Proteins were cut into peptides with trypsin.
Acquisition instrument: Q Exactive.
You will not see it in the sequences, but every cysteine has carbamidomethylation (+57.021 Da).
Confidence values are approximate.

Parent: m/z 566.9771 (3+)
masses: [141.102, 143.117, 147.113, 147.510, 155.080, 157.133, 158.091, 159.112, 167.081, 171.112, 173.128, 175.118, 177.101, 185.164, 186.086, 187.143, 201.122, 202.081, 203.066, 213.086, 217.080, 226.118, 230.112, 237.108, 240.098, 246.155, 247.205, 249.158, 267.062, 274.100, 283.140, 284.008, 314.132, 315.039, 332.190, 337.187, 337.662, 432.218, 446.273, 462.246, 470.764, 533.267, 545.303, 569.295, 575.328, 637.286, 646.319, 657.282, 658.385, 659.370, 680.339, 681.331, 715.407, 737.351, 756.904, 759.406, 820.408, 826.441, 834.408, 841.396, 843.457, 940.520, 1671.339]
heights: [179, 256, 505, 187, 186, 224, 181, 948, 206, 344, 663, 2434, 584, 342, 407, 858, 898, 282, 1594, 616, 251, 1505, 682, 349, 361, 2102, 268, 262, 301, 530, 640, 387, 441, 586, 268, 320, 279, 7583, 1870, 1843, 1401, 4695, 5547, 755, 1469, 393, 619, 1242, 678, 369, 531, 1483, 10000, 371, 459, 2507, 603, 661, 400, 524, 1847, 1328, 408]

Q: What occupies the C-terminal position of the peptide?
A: Arginine [R].

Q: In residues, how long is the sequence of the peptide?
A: Residues: 16.

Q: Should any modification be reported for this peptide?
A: Negative.

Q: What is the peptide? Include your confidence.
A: GFKLPDTPQGLLGEAR - 99%

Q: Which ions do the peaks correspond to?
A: 715.407 = y7, 432.218 = y4, 545.303 = y5, 759.406 = b7, 175.118 = y1, 246.155 = y2, 446.273 = b4, 843.457 = y8, 462.246 = y9-NH3++, 226.118 = PQ internal, 470.764 = y9++, 940.520 = y9, 569.295 = b11-NH3++, 658.385 = y6, 826.441 = y8-NH3, 283.140 = PQG internal, 213.086 = PD internal, 177.101 = a2, 314.132 = PDT internal, 186.086 = QG internal, 171.112 = GL internal, 143.117 = GL-CO internal, 217.080 = DT internal, 158.091 = y1-NH3

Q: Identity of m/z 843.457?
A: Ion: y8. m/z: 843.457. Corresponds to the last 8 residues (QGLLGEAR), charge 1+.